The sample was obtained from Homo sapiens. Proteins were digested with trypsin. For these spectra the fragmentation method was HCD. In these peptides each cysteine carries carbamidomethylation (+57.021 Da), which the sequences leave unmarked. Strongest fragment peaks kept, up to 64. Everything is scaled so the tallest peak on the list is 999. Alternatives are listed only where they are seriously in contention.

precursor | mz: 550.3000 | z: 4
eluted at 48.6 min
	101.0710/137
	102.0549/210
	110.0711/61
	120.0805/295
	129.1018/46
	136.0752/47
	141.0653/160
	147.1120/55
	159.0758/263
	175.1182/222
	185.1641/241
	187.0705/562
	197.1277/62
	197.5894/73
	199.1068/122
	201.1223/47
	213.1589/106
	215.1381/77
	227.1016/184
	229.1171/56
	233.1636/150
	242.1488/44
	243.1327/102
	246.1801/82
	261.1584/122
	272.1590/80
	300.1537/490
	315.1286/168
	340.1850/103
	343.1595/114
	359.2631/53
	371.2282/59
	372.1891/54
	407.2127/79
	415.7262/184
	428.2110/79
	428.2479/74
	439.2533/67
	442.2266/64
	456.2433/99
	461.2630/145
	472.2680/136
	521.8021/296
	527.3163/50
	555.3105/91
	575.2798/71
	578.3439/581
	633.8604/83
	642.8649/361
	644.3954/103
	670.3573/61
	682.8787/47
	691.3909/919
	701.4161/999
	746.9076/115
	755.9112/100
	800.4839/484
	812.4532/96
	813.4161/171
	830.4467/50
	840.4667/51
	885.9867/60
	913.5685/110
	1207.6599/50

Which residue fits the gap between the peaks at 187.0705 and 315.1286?
With a residue mass of 128.0586, glutamine (Q) matches the gap of 128.0581.

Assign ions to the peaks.
101.0710: immonium Q | 102.0549: immonium E | 110.0711: immonium H | 120.0805: immonium F | 159.0758: a2 | 175.1182: y1 | 185.1641: int LV-28 | 187.0705: b2 | 199.1068: int EP-28 | 213.1589: int LV | 215.1381: int LE-28 | 227.1016: int EP | 233.1636: int LF-28 | 242.1488: int QL | 243.1327: int LE | 261.1584: int LF | 315.1286: b3 | 340.1850: int LEP | 407.2127: y6-17^2 | 415.7262: y6^2 | 428.2110: b4 | 439.2533: int PELV | 461.2630: y11^3 | 472.2680: y7^2 | 521.8021: y8^2 | 575.2798: b5 | 578.3439: y9^2 | 633.8604: y10-18^2 | 642.8649: y10^2 | 670.3573: b6-18 | 682.8787: y11-17^2 | 691.3909: y11^2 | 746.9076: y12-18^2 | 755.9112: y12^2 | 812.4532: y13^2 | 813.4161: y6-17 | 830.4467: y6 | 885.9867: y14^2

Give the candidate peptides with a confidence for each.
GEQLFLEPELVIPHRQHR 0.99

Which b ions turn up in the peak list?
b2, b3, b4 and b5.

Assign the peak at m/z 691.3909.
Ion: y11^2. m/z: 691.3909. Corresponds to the last 11 residues (PELVIPHRQHR), charge 2+.

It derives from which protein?
Sphingomyelin phosphodiesterase 4 (SMPD4, Q9NXE4), residues 524 to 541.